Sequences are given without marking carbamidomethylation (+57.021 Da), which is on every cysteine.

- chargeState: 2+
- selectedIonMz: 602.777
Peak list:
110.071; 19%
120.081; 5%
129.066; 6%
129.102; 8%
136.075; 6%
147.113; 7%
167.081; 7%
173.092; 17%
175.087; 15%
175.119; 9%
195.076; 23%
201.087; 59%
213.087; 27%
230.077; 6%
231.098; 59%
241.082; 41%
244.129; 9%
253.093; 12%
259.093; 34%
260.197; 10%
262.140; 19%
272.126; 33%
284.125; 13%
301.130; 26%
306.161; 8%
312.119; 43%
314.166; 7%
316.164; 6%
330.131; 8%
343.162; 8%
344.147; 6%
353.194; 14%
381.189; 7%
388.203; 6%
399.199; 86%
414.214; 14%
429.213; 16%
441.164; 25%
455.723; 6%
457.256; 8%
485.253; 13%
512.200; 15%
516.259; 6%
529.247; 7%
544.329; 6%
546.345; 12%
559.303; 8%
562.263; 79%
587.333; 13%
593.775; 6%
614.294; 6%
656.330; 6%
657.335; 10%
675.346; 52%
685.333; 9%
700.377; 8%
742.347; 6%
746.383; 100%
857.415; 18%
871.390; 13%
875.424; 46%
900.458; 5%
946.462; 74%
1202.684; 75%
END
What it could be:
  EEAEALYHS(fo)K - fairly confident
Modifications: formylation on S9
Theoretical neutral mass: 1203.5408 Da
Explained intensity: 73%
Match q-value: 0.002
Observed mass: 1203.539 Da
Identified fragments: y6 (746.383) | y3 (399.199) | y4 (562.263) | y8 (946.462) | a2 (231.098) | int(EA) (201.087) | y5 (675.346) | y7 (875.424) | b3-H2O (312.119) | b2-H2O (241.082) | b2 (259.093) | int(AEA) (272.126) | int(YH) (301.130) | b4-H2O (441.164) | y2 (262.140) | Imm-H (110.071) | y7-H2O (857.415) | int(EA-CO) (173.092) | y7-H2O++ (429.213) | b5-H2O (512.200) | int(LYH) (414.214) | int(ALYH) (485.253) | int(HS(fo)) (253.093) | y5-H2O (657.335) | y2-H2O (244.129) | b3 (330.131) | y1-H2O (129.102) | y9-H2O++ (529.247) | y3-H2O (381.189) | y1 (147.113) | precursor-H2O++ (593.775) | Imm-Y (136.075)

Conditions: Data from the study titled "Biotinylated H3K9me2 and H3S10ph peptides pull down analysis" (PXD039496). Material from Mus musculus was analysed. The sample: strain: EGFP-SSC cell line; material: spermatogonial stem cell lysate; treatment: H3K9me2 peptide bait; time: 48 h differentiation co-culture; extract: biotin-streptavidin peptide pull-down, on-bead digest. The proteins underwent trypsin digestion. Note that the instrument was Orbitrap Fusion Lumos. Note that fragments of known charge are reported as if singly charged.